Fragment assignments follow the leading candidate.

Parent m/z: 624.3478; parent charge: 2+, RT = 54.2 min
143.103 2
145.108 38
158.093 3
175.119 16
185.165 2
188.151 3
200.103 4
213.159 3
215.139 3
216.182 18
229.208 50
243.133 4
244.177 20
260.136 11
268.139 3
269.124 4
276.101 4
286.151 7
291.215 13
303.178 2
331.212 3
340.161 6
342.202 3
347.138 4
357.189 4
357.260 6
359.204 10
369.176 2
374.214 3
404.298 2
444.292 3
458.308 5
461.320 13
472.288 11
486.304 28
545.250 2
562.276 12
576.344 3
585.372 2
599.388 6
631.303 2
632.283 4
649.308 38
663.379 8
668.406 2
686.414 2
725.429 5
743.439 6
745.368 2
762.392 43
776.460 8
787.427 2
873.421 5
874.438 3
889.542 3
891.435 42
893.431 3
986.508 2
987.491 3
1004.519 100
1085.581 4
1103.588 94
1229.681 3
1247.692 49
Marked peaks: 145.108 = cleaved tag | 158.093 = y1-NH3+ | 175.119 = y1+ | 200.103 = AQ internal | 215.139 = LE-CO internal | 216.182 = a1+ | 243.133 = LE internal | 244.177 = b1+ | 276.101 = SGM internal | 286.151 = y2-NH3+ | 303.178 = y2+ | 347.138 = SGMA internal | 357.189 = y3-NH3+ | 357.260 = b2+ | 374.214 = y3+ | 458.308 = a3+ | 486.304 = b3+ | 545.250 = y5-NH3+ | 562.276 = y5+ | 599.388 = b4+ | 631.303 = y6-H2O+ | 632.283 = y6-NH3+ | 649.308 = y6+ | 668.406 = b5-H2O+ | 686.414 = b5+ | 725.429 = b6-H2O+ | 743.439 = b6+ | 745.368 = y7-NH3+ | 762.392 = y7+ | 873.421 = y8-H2O+ | 891.435 = y8+ | 986.508 = y9-H2O+ | 987.491 = y9-NH3+ | 1004.519 = y9+ | 1247.692 = precursor+
Sequences that fit:
- (itraq4)-VLEISGMAQR, 99%
PTMs: an iTRAQ 4-plex tag on the N-terminus; Monoisotopic mass: 1246.6825 Da; Observed mass: 1246.681 Da; Cleavage: one end was not made by the enzyme; Residues the ladder does not order: none

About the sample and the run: Sample organism: Neisseria gonorrhoeae. The sample: material: cells; medium: GC agar; time: 20 h growth; extract: whole-cell lysate, tryptic peptides; itraq channels: reference strain ATCC 49226 (114) and three cephalosporin-resistant clinical isolates (115, 116, 117). The enzyme used for digestion was trypsin. Spectra from Q Exactive.